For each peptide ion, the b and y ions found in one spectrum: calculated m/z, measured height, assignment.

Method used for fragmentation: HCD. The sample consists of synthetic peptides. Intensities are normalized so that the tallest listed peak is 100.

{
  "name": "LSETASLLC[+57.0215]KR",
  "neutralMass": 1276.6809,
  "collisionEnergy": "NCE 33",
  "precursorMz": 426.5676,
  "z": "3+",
  "msms": {"175.12": [41, "y1"], "201.12": [24, "b2"], "232.13": [2, "y3++"], "288.67": [6, "y4++"], "303.21": [13, "y2"], "345.21": [12, "y5++"], "388.73": [34, "y6++"], "424.24": [32, "y7++"], "463.24": [58, "y3"], "474.77": [46, "y8++"], "539.29": [13, "y9++"], "576.33": [87, "y4"], "582.81": [31, "y10++"], "689.41": [45, "y5"], "776.44": [100, "y6"], "847.48": [56, "y7"], "948.53": [40, "y8"]}
}

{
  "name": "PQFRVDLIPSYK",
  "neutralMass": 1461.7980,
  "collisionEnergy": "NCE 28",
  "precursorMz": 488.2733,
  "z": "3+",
  "msms": {"147.11": [26, "y1"], "226.12": [21, "b2"], "247.63": [16, "y4++"], "310.18": [16, "y2"], "372.20": [47, "b6++"], "397.21": [5, "y3"], "428.74": [42, "b7++"], "485.28": [26, "b8++"], "494.26": [100, "y4"], "577.32": [5, "b10++"], "619.35": [84, "y10++"], "683.38": [95, "y11++"], "720.43": [5, "y6"], "743.38": [5, "b6"], "856.47": [32, "b7"], "969.55": [21, "b8"]}
}

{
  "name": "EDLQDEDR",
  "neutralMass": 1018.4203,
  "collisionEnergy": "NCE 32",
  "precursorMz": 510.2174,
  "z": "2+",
  "msms": {"175.12": [29, "y1"], "245.08": [35, "b2"], "290.15": [23, "y2"], "331.64": [7, "y5++"], "358.16": [3, "b3"], "388.18": [6, "y6++"], "419.19": [31, "y3"], "534.22": [100, "y4"], "662.27": [62, "y5"], "775.36": [34, "y6"], "890.39": [11, "y7"]}
}

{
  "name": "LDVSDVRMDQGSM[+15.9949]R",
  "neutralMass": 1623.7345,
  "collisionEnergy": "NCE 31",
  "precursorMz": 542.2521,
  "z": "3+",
  "msms": {"175.12": [7, "y1"], "229.12": [63, "b2"], "328.19": [5, "b3"], "415.22": [2, "b4"], "466.21": [4, "y4"], "498.72": [5, "y8++"], "548.26": [77, "y9++"], "594.27": [11, "y5"], "605.77": [23, "y10++"], "608.78": [2, "b11++"], "649.28": [91, "y11++"], "698.82": [100, "y12++"], "709.29": [1, "y6"], "756.33": [73, "y13++"]}
}

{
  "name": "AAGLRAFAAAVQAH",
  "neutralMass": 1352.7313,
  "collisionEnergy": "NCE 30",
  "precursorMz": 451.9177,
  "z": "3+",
  "msms": {"143.08": [43, "b2"], "156.08": [100, "y1"], "200.10": [8, "b3"], "227.11": [61, "y2"], "227.62": [8, "y4++"], "263.14": [5, "y5++"], "313.19": [4, "b4"], "355.17": [29, "y3"], "379.72": [12, "b8++"], "415.24": [4, "b9++"], "443.23": [4, "y9++"], "454.24": [43, "y4"], "469.29": [5, "b5"], "521.28": [5, "y10++"], "525.28": [38, "y5"], "540.33": [9, "b6"], "596.32": [24, "y6"], "606.34": [90, "y12++"], "641.85": [35, "y13++"], "667.35": [7, "y7"], "687.39": [45, "b7"], "758.43": [57, "b8"], "829.47": [35, "b9"], "900.51": [13, "b10"], "1127.63": [7, "b12"]}
}

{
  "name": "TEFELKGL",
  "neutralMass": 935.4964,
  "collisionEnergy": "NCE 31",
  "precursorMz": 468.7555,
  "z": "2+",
  "msms": {"132.10": [12, "y1"], "189.12": [6, "y2"], "231.10": [100, "b2"], "317.22": [77, "y3"], "378.17": [6, "b3"], "430.30": [51, "y4"], "507.21": [7, "b4"], "559.34": [31, "y5"], "706.41": [68, "y6"]}
}

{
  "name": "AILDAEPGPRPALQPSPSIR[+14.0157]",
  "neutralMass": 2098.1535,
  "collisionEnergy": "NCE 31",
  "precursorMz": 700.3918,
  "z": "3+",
  "msms": {"185.13": [11, "b2"], "189.13": [2, "y1"], "298.21": [2, "b3"], "335.70": [2, "y6++"], "413.24": [2, "b4"], "484.28": [2, "b5"], "486.30": [2, "y4"], "613.32": [2, "b6"], "666.89": [1, "y12++"], "670.39": [9, "y6"], "695.40": [3, "y13++"], "743.93": [100, "y14++"], "808.45": [12, "y15++"], "843.97": [18, "y16++"], "901.48": [30, "y17++"], "958.02": [31, "y18++"], "1079.62": [2, "y10"]}
}

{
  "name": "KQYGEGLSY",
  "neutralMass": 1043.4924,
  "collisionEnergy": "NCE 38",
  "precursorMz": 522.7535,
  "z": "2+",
  "msms": {"182.08": [100, "y1"], "257.16": [6, "b2"], "269.11": [54, "y2"], "420.22": [6, "b3"], "477.25": [3, "b4"], "606.29": [5, "b5"], "663.31": [18, "b6"], "776.39": [11, "b7"], "863.43": [3, "b8"]}
}

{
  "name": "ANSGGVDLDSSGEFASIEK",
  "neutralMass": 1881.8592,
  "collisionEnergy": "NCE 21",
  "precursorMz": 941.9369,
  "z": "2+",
  "msms": {"147.11": [14, "y1"], "186.09": [15, "b2"], "276.16": [33, "y2"], "389.24": [10, "y3"], "476.27": [39, "y4"], "486.23": [27, "b6"], "547.31": [17, "y5"], "601.26": [31, "b7"], "694.38": [30, "y6"], "714.34": [69, "b8"], "805.88": [26, "y16++"], "829.37": [27, "b9"], "849.40": [64, "y17++"], "880.44": [31, "y8"], "916.40": [11, "b10"], "967.47": [27, "y9"], "1054.51": [62, "y10"], "1169.53": [100, "y11"], "1282.62": [42, "y12"], "1397.64": [89, "y13"], "1496.71": [18, "y14"], "1607.72": [18, "b17"]}
}